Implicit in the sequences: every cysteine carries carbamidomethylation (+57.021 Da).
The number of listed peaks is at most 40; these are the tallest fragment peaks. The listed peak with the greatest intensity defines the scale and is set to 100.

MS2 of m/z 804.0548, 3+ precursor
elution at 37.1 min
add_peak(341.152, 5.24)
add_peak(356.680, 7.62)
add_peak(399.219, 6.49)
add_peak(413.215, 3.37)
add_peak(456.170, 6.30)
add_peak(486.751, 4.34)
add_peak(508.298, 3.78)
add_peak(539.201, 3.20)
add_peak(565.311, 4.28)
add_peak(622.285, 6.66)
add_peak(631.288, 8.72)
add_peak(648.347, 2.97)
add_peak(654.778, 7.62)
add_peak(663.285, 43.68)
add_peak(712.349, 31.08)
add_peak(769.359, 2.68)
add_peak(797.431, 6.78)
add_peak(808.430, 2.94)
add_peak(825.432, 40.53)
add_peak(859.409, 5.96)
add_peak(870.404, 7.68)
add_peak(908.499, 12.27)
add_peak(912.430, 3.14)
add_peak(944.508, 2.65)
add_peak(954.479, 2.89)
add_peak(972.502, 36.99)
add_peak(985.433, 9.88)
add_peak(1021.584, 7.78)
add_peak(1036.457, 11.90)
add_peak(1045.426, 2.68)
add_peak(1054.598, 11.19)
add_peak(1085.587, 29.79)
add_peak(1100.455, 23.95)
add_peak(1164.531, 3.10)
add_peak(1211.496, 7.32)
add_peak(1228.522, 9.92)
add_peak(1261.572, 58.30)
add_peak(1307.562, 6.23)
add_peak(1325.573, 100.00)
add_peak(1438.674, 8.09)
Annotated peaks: 622.285 [y5] | 769.359 [y6] | 870.404 [y7] | 985.433 [y8] | 1100.455 [y9] | 1228.522 [y10] | 1325.573 [y11] | 663.285 [y11++] | 1438.674 [y12] | 565.311 [b6] | 712.349 [b7] | 356.680 [b7++] | 825.432 [b8] | 413.215 [b8++] | 972.502 [b9] | 486.751 [b9++] | 1085.587 [b10] | 1036.457 [y9-CH4SO] | 1211.496 [y10-NH3] | 1261.572 [y11-CH4SO] | 1307.562 [y11-H2O] | 631.288 [y11-CH4SO++] | 654.778 [y11-NH3++] | 648.347 [b7-CH4SO] | 908.499 [b9-CH4SO] | 954.479 [b9-H2O] | 1021.584 [b10-CH4SO] | 797.431 [a8] | 944.508 [a9]
Suggested sequence: LHTGVGM(ox)IFLPQDDTFM(ox)QEAK, 0.99
Modifications: oxidation on M7 and oxidation on M17
Theoretical neutral mass: 2409.1345 Da
Precursor mass error: +3.4 ppm
Stretches of unproven order: L1-G6, M17-K21

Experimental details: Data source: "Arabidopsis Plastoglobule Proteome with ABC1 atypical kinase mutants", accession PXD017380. The origin of the sample is Arabidopsis thaliana. Sample details: strain: Col-0; time: 2.5 weeks growth; medium: soil, 16 hour photoperiod. Enzymatic digestion was performed using trypsin. Note that the instrument was Q Exactive.